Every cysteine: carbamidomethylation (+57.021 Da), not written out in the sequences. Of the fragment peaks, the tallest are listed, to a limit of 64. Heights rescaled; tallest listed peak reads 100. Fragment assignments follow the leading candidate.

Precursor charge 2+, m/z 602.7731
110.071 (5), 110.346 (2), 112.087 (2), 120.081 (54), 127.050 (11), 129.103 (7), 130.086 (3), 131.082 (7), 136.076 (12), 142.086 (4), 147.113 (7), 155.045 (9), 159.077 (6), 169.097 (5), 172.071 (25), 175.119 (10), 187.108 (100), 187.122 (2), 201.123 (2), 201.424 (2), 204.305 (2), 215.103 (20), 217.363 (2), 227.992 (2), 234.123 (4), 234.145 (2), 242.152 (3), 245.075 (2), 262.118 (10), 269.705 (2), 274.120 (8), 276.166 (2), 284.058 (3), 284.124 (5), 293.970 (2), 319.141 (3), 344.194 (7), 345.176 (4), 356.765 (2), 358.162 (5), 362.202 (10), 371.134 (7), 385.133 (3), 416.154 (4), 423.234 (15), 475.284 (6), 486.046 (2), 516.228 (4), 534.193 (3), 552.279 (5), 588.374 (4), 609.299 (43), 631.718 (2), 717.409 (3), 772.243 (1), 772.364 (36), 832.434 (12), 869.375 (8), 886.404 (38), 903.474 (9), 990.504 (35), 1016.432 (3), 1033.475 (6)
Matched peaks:
y1 +R	175.119
y2 +T	276.166
y3 +F	423.234
y4 +E	552.279
y5 +G	609.299
y6 +Y	772.364
y7 +N	886.404
y8 +F	1033.475
b2 +GN	172.071
b3 +F	319.141
y7-17	869.375
b2-17	155.045
b4-17	416.154
internal NF-28	234.123
internal NF	262.118
immonium R-17	112.087
immonium F	120.081
immonium Y	136.076
Peptide candidates:
1. GNFNYGEFTR: near certain, 99%
Chemical formula: C54H73N15O17 | Precursor mass error: +0.6 ppm | Matched intensity: 46% | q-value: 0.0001 | Source protein: Myosin regulatory light polypeptide 9b (myl9b, Q6NVA6) | Taxon: Danio rerio | Neutral mass: 1203.532 Da | Order not fixed by the main ion series: G1-N2

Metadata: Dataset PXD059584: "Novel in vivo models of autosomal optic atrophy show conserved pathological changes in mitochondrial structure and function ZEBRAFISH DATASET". The sample is from Danio rerio. Sample details: material: larval heads. Enzyme used for proteolysis: trypsin. Tandem mass spectra were obtained on Q Exactive. Fragment peaks have been charge-reduced to 1+ wherever their charge could be determined.